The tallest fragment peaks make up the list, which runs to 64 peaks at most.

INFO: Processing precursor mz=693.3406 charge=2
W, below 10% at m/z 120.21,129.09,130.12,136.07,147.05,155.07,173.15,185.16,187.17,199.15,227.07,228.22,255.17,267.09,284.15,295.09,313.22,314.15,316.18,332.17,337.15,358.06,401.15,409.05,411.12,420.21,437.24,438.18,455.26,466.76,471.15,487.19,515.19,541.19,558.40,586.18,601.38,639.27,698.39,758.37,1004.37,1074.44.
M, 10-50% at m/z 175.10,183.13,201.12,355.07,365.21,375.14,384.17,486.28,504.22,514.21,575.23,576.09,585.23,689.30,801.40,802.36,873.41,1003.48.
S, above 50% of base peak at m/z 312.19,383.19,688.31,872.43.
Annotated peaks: 175.10 is y1 +R, 375.14 is y3 +AE, 504.22 is y4 +E, 575.23 is y5 +A, 688.31 is y6 +L, 801.40 is y7 +L, 872.43 is y8 +A, 1003.48 is y9 +M, 1074.44 is y10 +A, 183.13 is b2 +(-17.03)-QA, 312.19 is b3 +E, 383.19 is b4 +A, 514.21 is b5 +M, 585.23 is b6 +A, 698.39 is b7 +L, 358.06 is y3-NH3, 295.09 is b3-NH3, 365.21 is b4-H2O, 155.07 is a2, 284.15 is a3, 355.07 is a4, 486.28 is y4-H2O or a5, 384.17 is b4 13C, 515.19 is b5 13C, 576.09 is y5 13C, 586.18 is b6 13C, 689.30 is y6 13C, 802.36 is y7 13C, 873.41 is y8 13C, 1004.37 is y9 13C
Best candidate: (-17.03)-QAEAMALLAEAER, very strong
Mods: ammonia loss on the N-terminus | Molecular formula: C58H96N16O21S | Calculated mass: 1384.6657 Da | Share of listed intensity explained: 76% | Bond coverage: 10 of 12 | Protein: Alpha-soluble NSF attachment protein (Napa, P54921) | Observed mass: 1384.667 Da

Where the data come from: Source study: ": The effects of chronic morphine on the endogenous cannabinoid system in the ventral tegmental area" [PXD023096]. Derived from Rattus norvegicus. Recorded for this sample: strain: Sprague Dawley; material: ventral tegmental area tissue; extract: RIPA lysate, SDS-PAGE in-gel trypsin digest. Recorded on Orbitrap Fusion Lumos. Fragments were measured at unit resolution, so match them within 0.5 m/z.